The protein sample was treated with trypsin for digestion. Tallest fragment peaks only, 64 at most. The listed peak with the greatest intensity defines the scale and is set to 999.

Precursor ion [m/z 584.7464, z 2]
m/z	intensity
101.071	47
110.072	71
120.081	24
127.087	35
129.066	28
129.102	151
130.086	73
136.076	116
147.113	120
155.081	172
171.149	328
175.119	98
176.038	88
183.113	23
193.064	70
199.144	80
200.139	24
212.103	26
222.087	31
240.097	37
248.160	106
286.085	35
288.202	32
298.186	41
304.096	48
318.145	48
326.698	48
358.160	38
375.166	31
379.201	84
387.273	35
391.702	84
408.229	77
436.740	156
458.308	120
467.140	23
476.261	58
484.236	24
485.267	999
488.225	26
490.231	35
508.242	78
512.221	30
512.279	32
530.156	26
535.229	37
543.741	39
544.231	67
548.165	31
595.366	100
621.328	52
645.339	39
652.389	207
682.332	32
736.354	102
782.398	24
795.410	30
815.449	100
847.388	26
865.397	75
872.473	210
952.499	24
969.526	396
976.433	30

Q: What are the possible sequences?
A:
* (fo)-M(ox)QEDIEMTK [90%]

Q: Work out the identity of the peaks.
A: 101.071 -> Imm-Q; 129.102 -> y1-H2O; 130.086 -> y1-NH3; 147.113 -> y1; 176.038 -> b1; 240.097 -> b2-CH4SO; 248.160 -> y2; 286.085 -> b2-H2O; 304.096 -> b2; 379.201 -> y3; 488.225 -> y8-H2O++; 490.231 -> y4-H2O; 508.242 -> y4; 530.156 -> b4-H2O; 548.165 -> b4; 621.328 -> y5; 736.354 -> y6; 847.388 -> y7-H2O; 865.397 -> y7; 976.433 -> y8-NH3

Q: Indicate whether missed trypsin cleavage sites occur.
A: Zero missed sites.

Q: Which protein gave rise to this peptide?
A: Excitatory amino acid transporter 2 (Slc1a2, P43006), residues 509 to 517 (shared; other genes: 2).

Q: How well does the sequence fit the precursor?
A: The error is -0.5 ppm relative to the theoretical m/z of 584.7467.

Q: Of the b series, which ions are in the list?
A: b1, b2 and b4.